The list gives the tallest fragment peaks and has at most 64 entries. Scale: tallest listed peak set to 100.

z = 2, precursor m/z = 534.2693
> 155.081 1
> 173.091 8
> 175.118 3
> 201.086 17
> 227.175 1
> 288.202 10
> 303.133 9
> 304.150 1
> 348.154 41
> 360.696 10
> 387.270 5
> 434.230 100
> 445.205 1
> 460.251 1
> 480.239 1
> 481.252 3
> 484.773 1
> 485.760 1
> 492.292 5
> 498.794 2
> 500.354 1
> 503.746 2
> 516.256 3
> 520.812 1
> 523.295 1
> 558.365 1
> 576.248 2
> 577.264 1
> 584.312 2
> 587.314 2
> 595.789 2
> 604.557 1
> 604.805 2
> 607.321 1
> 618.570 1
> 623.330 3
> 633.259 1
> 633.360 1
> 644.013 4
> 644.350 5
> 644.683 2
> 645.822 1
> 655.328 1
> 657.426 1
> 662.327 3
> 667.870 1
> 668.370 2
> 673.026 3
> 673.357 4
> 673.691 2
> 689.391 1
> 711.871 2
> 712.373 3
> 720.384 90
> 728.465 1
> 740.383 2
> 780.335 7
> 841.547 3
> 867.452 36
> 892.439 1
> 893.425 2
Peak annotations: 175.118 y1; 288.202 y2; 492.292 y4; 623.330 y5; 720.384 y6; 360.696 y6 2+; 867.452 y7; 434.230 y7 2+; 201.086 b2; 348.154 b3; 445.205 b4; 576.248 b5; 780.335 b7; 893.425 b8; 173.091 a2
Plausible peptides:
* AEFPMGFLR (prob. 99%)
Modified residues: none
Formula: C50H74N12O12S
Monoisotopic mass: 1066.5270 Da
Mass error: -2.8 ppm
Intensity explained: 78%
Stretches of unproven order: A1-E2, G6-F7

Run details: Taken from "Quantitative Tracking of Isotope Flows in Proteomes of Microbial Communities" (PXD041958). Recorded for this sample: organism: acid mine drainage microbial community; material: biofilm; time: time point 0; setting: laboratory bioreactor, 40 °C, aerobic. Digest: trypsin. Recorded with CID fragmentation (instrument: LTQ Orbitrap Velos).